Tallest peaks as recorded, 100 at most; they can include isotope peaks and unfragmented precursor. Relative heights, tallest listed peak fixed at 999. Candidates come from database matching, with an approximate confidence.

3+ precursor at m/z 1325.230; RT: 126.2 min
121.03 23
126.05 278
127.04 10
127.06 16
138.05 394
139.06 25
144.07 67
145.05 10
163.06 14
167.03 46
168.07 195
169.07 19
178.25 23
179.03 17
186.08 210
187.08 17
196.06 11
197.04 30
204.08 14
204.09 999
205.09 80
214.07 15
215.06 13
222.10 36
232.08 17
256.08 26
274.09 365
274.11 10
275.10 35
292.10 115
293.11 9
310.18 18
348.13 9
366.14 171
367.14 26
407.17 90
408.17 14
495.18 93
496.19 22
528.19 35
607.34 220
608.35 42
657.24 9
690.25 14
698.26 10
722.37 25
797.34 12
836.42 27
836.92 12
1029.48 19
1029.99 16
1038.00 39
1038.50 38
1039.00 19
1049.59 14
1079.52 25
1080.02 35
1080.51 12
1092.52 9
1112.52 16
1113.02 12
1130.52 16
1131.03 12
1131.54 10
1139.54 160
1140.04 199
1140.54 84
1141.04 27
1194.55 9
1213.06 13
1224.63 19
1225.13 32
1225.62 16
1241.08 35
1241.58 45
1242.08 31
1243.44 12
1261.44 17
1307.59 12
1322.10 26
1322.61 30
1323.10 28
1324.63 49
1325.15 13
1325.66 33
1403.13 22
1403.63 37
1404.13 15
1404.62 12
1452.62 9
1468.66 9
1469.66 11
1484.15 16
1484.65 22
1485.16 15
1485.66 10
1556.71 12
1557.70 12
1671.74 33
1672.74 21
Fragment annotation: 310.18 = y2 +YK, 607.34 = y5 +PSL, 722.37 = y6 +D, 1049.59 = y9 +TLL, 797.34 = b5, 138.05 = oxonium HexNAc fragment, 144.07 = oxonium HexNAc fragment, 168.07 = oxonium HexNAc-2H2O, 186.08 = oxonium HexNAc-H2O, 204.09 = oxonium HexNAc, 366.14 = oxonium HexHexNAc, 528.19 = oxonium Hex2HexNAc, 1038.00 = Y0^2, 1139.54 = Y1^2, 1241.08 = Y2^2, 1322.10 = Y3^2, 1403.13 = Y4^2, 1484.15 = Y5^2, 139.06 = oxonium HexNAc fragment 13C, 169.07 = oxonium HexNAc-2H2O 13C, 187.08 = oxonium HexNAc-H2O 13C, 205.09 = oxonium HexNAc 13C, 367.14 = oxonium HexHexNAc 13C, 608.35 = y5 13C, 1038.50 = Y0^2 13C, 1039.00 = Y0^2 13C2, 1140.04 = Y1^2 13C, 1140.54 = Y1^2 13C2, 1141.04 = Y1^2 13C3, 1241.58 = Y2^2 13C, 1242.08 = Y2^2 13C2, 1322.61 = Y3^2 13C, 1323.10 = Y3^2 13C2, 1403.63 = Y4^2 13C, 1404.13 = Y4^2 13C2, 1484.65 = Y5^2 13C, 1485.16 = Y5^2 13C2, 1485.66 = Y5^2 13C3
Top candidate: YFWYHNDTLLDPSLYK, glycosylated (about 1899 Da of glycan, composition uncertain)
Probability: 0.90
Observed mass: 3972.668 Da

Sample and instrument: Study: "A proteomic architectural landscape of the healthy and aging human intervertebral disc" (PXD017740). Organism(s): Homo sapiens. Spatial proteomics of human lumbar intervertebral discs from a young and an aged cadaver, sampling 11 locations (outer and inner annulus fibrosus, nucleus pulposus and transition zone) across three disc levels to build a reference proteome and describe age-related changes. Conditions of this sample: material: intervertebral disc; extract: 4M guanidine hydrochloride extract, tryptic peptides; fraction: high pH reversed-phase fraction 2. The proteins were cleaved with trypsin. Instrument = Orbitrap Fusion Lumos; fragmentation = HCD.